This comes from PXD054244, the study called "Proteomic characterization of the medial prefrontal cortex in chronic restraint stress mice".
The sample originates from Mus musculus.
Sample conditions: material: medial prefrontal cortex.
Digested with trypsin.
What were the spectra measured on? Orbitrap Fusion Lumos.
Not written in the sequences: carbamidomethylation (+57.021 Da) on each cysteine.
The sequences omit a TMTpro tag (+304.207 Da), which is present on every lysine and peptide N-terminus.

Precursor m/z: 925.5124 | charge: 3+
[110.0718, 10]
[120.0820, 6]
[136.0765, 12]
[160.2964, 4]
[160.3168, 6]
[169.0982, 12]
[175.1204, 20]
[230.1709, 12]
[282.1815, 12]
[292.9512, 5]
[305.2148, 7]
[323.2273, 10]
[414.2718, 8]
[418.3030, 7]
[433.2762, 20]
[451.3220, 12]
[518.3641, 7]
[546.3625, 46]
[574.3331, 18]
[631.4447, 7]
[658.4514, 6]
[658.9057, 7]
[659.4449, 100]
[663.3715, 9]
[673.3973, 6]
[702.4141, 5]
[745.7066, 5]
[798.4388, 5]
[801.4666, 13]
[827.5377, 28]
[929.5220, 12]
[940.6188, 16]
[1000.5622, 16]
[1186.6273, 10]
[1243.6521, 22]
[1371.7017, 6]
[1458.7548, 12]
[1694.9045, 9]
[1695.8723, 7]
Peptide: QLIPALVNYSQGGEAQQVSQAIR
Probability: 0.99
Other candidates: none
Modifications: only the fixed ones
Formula: C115[13C]7H201N33[15N]2O38
Calculated mass: 2773.5047 Da
Precursor mass error: +3.8 ppm
Bond coverage: 15 of 22
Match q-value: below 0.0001
Protein: Vacuolar protein sorting-associated protein 18 homolog (Vps18, Q8R307)
Residues: 625-647
Neutral mass: 2773.515 Da
Stretches of unproven order: P4-A5, V7-Y9, G13-E14, S19-I22
Fragment annotation:
- 659.4449: b3
- 546.3625: b2
- 827.5377: b5
- 1243.6521: y12
- 175.1204: y1
- 433.2762: b1
- 574.3331: y5
- 940.6188: b6
- 1000.5622: y9
- 801.4666: y7
- 169.0982: internal PA
- 282.1815: internal IPA
- 929.5220: y8
- 1458.7548: y14
- 136.0765: Y immonium
- 1186.6273: y11
- 305.2148: cleaved tag
- 631.4447: a3
- 518.3641: a2
- 673.3973: y6
- 1371.7017: y13